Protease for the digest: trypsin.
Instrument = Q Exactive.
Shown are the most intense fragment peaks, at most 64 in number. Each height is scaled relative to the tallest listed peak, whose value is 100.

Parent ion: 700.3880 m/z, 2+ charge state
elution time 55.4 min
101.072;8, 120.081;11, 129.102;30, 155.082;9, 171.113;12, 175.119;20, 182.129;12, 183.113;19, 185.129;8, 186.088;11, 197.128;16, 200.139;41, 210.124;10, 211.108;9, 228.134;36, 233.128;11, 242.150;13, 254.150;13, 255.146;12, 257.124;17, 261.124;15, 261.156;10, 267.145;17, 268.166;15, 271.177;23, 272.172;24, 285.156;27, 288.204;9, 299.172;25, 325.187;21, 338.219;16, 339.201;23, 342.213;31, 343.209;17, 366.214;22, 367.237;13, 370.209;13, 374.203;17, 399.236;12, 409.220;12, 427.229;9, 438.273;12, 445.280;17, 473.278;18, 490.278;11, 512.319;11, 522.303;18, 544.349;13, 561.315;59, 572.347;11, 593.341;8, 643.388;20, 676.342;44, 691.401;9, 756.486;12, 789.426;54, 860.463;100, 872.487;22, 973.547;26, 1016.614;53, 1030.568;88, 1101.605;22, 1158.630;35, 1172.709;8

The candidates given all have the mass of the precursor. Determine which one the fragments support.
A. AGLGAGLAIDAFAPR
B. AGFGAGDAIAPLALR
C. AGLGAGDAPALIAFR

A = AGLGAGLAIDAFAPR. Number of matched b and y ions: 16 for A, 2 for B and 9 for C.

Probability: 0.99
Matched peaks: y1 = 175.119, y2 = 272.172, y3 = 343.209, y4 = 490.278, y5 = 561.315, y6 = 676.342, y7 = 789.426, y8 = 860.463, y9 = 973.547, y10 = 1030.568, y11 = 1101.605, y12 = 1158.630, b3 = 242.150, b4 = 299.172, b5 = 370.209, b6 = 427.229, y2-NH3 = 255.146, b6-H2O = 409.220, b7-H2O = 522.303, b8-H2O = 593.341, a2 = 101.072, a4 = 271.177, a5 = 342.213, a6 = 399.236, int. GL = 171.113, int. LA = 185.129, int. GAG = 186.088, F immonium = 120.081
Likely also present: QVGVPYIVVALNK, charge 2, m/z 700.42; its peaks: b2 = 228.134, y2 = 261.156, b3 = 285.156, y4 = 445.280, y5 = 544.349, y9 = 1016.614, y11 = 1172.709